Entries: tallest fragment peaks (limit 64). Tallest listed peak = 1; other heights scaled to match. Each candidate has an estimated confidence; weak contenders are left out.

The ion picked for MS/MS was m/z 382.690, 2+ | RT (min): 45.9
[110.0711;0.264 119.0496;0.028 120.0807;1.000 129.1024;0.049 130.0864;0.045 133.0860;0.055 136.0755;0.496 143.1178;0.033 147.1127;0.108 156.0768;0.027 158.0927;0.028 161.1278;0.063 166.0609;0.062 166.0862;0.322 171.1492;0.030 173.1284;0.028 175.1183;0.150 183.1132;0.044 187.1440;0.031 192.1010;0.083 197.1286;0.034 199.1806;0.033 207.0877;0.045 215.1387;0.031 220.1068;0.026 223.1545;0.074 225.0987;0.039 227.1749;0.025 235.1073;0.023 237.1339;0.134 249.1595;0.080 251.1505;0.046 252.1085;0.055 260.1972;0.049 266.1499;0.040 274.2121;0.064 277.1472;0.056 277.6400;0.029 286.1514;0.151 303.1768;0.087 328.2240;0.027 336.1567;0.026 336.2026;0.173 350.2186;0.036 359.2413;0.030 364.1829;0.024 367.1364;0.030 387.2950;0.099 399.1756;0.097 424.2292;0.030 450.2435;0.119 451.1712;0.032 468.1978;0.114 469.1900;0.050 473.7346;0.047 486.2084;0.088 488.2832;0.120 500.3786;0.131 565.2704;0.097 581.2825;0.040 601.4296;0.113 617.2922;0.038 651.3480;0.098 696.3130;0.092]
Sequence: unassigned
Observed mass: 763.365 Da

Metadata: Sample: Homo sapiens. Sample details: material: laser-microdissected kidney biopsy tissue (FFPE); clinical group: idiopathic nephrotic syndrome. The sample was digested using trypsin. Fragmentation by HCD; spectra measured on Orbitrap Exploris 480.